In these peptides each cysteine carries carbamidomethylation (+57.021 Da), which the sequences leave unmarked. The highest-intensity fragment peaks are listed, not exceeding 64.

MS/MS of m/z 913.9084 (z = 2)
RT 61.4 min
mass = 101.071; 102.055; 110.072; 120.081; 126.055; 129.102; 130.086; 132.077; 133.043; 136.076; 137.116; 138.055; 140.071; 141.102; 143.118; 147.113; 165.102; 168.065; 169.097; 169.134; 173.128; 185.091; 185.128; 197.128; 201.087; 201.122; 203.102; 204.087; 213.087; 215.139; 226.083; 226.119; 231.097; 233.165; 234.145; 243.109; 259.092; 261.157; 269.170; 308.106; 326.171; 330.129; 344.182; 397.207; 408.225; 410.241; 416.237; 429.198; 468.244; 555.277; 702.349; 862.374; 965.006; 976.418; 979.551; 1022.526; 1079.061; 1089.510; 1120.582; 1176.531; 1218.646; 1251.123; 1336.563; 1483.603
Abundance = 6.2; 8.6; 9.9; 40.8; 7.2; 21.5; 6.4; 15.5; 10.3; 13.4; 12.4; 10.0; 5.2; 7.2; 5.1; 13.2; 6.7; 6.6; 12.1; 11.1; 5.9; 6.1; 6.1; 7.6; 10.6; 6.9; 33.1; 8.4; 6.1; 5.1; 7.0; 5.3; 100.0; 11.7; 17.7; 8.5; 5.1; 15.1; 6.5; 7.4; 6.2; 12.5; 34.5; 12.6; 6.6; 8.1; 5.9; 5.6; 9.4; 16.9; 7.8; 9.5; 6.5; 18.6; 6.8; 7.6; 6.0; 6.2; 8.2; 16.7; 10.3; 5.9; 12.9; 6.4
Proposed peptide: TELFCSINCFSAYSK
Probability correct: 0.99
Modifications: only the fixed ones
Theoretical neutral mass: 1825.8015 Da
Error: +0.4 ppm
Matched intensity: 62%
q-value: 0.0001
Observed mass: 1825.802 Da
Ion assignments:
| m/z | ion |
|---|---|
| 147.113 | y1 +K |
| 234.145 | y2 +S |
| 397.207 | y3 +Y |
| 468.244 | y4 +A |
| 555.277 | y5 +S |
| 702.349 | y6 +F |
| 862.374 | y7 +C |
| 976.418 | y8 +N |
| 1089.510 | y9 +I |
| 1176.531 | y10 +S |
| 1336.563 | y11 +C |
| 231.097 | b2 +TE |
| 344.182 | b3 +L |
| 129.102 | y1-18 |
| 130.086 | y1-17 |
| 213.087 | b2-18 |
| 326.171 | b3-18 |
| 203.102 | a2 |
| 173.128 | int. SI-28 |
| 201.122 | int. SI |
| 233.165 | int. LF-28 |
| 261.157 | int. LF |
| 308.106 | int. FC |
| 102.055 | immonium E |
| 120.081 | immonium F |
| 133.043 | immonium C(cam) |
| 136.076 | immonium Y |

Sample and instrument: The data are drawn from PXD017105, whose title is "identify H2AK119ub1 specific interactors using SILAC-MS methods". The sample derives from Homo sapiens. Protease for the digest: trypsin. The instrument was Q Exactive, and the fragmentation method was HCD.